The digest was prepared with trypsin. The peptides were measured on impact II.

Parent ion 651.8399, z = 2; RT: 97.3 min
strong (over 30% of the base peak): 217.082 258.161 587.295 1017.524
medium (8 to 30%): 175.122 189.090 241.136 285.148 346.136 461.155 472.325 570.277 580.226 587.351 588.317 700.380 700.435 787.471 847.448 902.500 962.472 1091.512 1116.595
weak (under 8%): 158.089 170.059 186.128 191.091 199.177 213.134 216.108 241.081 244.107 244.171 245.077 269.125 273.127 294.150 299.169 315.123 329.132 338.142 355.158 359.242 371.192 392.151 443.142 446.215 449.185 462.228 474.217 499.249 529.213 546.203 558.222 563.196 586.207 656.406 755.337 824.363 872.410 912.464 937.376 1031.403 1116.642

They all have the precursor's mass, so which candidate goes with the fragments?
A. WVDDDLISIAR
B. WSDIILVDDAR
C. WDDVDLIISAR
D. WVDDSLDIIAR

Answer: D
Matched b and y ions per candidate: 6 for A, 2 for B, 3 for C and 9 for D.

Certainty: 99%
Peak annotations: 175.122 [y1]; 258.161 [a2]; 359.242 [y3]; 472.325 [y4]; 587.351 [y5]; 700.435 [y6]; 787.471 [y7]; 902.500 [y8]; 1017.524 [y9]; 1116.595 [y10]